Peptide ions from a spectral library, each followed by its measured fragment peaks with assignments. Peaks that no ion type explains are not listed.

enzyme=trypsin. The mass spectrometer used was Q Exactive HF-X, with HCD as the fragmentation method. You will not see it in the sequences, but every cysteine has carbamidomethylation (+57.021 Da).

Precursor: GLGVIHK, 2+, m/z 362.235
110.073,1632 = imm. H
129.104,3367 = y1-18
130.088,768 = y1-17
143.120,10000 = a2
147.115,1510 = y1
171.115,1857 = b2
228.137,511 = b3
251.153,728 = int(IH)
266.164,982 = y2-18
284.176,2295 = y2
333.722,507 = y6^2
379.251,629 = y3-18
397.262,1228 = y3
407.246,1245 = int(GVIH)
496.329,331 = y4
553.354,6089 = y5
How sure: secure, 99%